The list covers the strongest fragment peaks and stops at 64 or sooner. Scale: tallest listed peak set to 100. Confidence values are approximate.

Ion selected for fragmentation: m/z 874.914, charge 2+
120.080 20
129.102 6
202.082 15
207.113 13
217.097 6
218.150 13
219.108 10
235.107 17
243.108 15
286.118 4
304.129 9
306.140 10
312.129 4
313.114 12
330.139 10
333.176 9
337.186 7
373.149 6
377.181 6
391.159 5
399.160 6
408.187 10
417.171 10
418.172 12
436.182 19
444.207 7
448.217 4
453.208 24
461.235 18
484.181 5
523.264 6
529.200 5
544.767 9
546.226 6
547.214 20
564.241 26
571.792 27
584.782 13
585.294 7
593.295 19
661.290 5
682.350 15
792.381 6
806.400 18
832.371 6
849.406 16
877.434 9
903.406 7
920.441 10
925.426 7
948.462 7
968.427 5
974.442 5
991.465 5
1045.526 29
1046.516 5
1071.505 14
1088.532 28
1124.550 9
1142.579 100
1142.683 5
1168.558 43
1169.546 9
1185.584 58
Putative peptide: FSSNQPPAAGSSRQ(+0.98)DAK (likely); FSSNQPPAAGSSR(+0.98)QDAK (unlikely)
These differ only in where the modification sits.
Taxon: Homo sapiens
Ion assignments, assuming the first: 1185.584 -> y12+ | 1168.558 -> y12-NH3+ | 1088.532 -> y11+ | 564.241 -> b5+ | 120.080 -> F immonium | 547.214 -> b5-NH3+ | 593.295 -> y12++ | 436.182 -> b4+ | 235.107 -> b2+ | 849.406 -> y8+ | 243.108 -> internal NQ | 202.082 -> internal SN | 1071.505 -> y11-NH3+ | 218.150 -> y2+ | 584.782 -> y12-NH3++ | 207.113 -> a2+ | 418.172 -> b4-H2O+ | 330.139 -> internal SNQ | 417.171 -> internal SSNQ | 920.441 -> y9+ | 408.187 -> a4+ | 333.176 -> y3+ | 304.129 -> b3-H2O+ | 544.767 -> y11++ | 337.186 -> internal PPAA | 444.207 -> y4-H2O+ | 792.381 -> y7+ | 546.226 -> b5-H2O+ | 832.371 -> y8-NH3+ | 129.102 -> y1-H2O+ | 217.097 -> b2-H2O+ | 661.290 -> b6+ | 312.129 -> internal SNQ-H2O

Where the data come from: The sample was taken from Homo sapiens. Conditions of this sample: clinical group: histologically normal; time: adult; material: retina; extract: basic reversed-phase peptide fractionation; method: basic reversed-phase fractionation, LTQ Orbitrap Elite; fraction: 18. The digest was prepared with trypsin. Fragmentation technique: HCD.